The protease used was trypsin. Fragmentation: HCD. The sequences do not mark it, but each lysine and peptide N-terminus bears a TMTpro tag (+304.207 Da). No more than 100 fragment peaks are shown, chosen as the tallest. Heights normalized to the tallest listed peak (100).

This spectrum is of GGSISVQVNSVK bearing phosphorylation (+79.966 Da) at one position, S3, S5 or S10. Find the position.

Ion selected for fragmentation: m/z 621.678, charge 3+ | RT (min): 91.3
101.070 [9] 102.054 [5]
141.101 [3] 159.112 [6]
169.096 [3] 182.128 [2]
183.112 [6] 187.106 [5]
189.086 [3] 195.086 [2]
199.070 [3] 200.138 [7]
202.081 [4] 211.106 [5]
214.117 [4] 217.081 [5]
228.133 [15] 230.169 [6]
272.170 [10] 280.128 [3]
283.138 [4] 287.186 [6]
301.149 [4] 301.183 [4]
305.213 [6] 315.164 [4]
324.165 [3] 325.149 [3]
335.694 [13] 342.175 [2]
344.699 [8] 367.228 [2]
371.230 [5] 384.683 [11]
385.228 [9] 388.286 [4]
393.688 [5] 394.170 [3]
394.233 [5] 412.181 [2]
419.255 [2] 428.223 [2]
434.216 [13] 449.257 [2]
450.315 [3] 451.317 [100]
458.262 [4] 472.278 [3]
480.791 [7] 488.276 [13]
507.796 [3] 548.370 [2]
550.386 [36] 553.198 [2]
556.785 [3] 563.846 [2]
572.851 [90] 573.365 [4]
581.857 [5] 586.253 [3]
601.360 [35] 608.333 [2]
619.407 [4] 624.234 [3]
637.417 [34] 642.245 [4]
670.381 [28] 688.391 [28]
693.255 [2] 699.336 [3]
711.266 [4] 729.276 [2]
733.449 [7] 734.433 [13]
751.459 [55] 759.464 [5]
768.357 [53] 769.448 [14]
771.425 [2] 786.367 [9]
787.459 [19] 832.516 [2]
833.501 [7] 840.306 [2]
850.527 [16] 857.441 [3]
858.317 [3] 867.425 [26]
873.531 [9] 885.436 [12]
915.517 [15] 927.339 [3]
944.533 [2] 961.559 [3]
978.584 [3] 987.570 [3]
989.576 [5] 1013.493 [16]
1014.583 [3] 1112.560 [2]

The modification is on S3: GGS[+79.9663]ISVQVNSVK. When tested against b3 at 586.253 and b4 at 699.336, the placement at S3 holds and the placement at S5 does not. Checked against y3 at 637.417, y4 at 751.459 and y5 at 850.527: S3 fits, no fit for S10.

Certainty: 99%
Fragment assignments:
  451.317 y1
  550.386 y2
  637.417 y3
  751.459 y4
  850.527 y5
  978.584 y6
  419.255 b2
  586.253 b3
  699.336 b4
  786.367 b5
  885.436 b6
  1013.493 b7
  1112.560 b8
  619.407 y3-H2O
  733.449 y4-H2O
  734.433 y4-NH3
  367.228 y4-H2O²⁺
  832.516 y5-H2O
  833.501 y5-NH3
  961.559 y6-NH3
  480.791 y6-H2O²⁺
  488.276 b3-H3PO4
  601.360 b4-H3PO4
  688.391 b5-H3PO4
  768.357 b5-H2O
  787.459 b6-H3PO4
  867.425 b6-H2O
  915.517 b7-H3PO4
  1014.583 b8-H3PO4
  857.441 a6
  159.112 int. SV-CO
  169.096 int. SV-H2O
  187.106 int. SV
  200.138 int. VQ-CO
  202.081 int. NS
  214.117 int. VN
  228.133 int. VQ
  283.138 int. VNS-H2O
  301.149 int. VNS
  315.164 int. SVQ
  342.175 int. QVN
  101.070 imm(Q)
  305.213 tag ion